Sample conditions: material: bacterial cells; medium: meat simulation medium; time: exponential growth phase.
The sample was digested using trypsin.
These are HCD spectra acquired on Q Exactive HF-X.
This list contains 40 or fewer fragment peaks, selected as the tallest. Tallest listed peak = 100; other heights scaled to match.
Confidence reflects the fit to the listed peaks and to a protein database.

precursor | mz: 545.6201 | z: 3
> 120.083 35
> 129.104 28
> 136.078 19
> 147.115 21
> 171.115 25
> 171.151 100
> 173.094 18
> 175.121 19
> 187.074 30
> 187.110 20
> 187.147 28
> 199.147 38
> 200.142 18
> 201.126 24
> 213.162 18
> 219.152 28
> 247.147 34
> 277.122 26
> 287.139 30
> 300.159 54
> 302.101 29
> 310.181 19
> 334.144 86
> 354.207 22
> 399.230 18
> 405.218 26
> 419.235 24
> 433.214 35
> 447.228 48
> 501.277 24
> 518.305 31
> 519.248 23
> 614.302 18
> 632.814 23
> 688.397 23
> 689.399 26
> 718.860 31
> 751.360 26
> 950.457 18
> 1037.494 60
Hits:
- VVTANISAQHFYER, 99%
Mods: none
Chemical formula: C73H111N21O22
Bond coverage: 7 of 13
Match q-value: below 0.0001
Organism: Leuconostoc gasicomitatum
Precursor neutral mass: 1633.838 Da
Order not shown by the fragments: T3-A4, N5-I6, A8-Q9, F11-E13
Marked peaks:
175.121  y1
614.302  y4
751.360  y5
950.457  y7
1037.494  y8
519.248  y8^2+
632.814  y10^2+
718.860  y12^2+
199.147  b2
287.139  y2-NH3
171.151  a2
120.083  imm F
136.078  imm Y